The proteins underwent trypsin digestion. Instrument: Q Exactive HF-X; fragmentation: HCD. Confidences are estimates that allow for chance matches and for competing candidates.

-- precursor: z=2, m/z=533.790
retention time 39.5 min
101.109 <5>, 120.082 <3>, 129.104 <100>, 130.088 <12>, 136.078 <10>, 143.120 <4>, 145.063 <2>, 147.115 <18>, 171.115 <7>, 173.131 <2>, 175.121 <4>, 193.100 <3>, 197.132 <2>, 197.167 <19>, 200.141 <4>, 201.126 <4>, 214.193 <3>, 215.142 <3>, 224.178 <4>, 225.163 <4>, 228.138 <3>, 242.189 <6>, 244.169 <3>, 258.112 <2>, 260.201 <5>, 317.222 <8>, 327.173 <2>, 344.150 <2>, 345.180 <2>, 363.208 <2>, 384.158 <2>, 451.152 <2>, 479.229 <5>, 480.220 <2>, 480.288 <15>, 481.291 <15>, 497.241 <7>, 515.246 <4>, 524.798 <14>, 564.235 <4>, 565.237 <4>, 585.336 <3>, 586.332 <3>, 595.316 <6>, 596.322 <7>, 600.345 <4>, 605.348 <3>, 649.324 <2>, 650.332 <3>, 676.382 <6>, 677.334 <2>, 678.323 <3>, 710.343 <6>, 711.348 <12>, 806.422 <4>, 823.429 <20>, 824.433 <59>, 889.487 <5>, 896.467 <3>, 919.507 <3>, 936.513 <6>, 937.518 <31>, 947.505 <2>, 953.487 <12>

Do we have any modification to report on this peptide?
Yes, it bears oxidation on M7.

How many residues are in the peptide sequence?
A total of 10 residues.

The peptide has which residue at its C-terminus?
K, lysine.

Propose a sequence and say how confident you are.
- IGGYALM(+15.99)TPK (confidence 99%)

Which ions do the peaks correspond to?
imm(K): 101.109
y_1-H2O: 129.104
y_1-NH3: 130.088
imm(Y): 136.078
a_2: 143.120
y_1: 147.115
b_2: 171.115
a_3: 200.141
b_3: 228.138
y_2: 244.169
y_6: 676.382
y_9-CH4SO: 889.487
y_8: 896.467
y_9: 953.487
Probably mixed in: KILDDYGLK [z=2] - b_2 242.189, y_2 260.201, y_3 317.222, y_4 480.288, b_5 585.336, y_5 595.316, y_6 710.343, y_7 823.429, y_8 936.513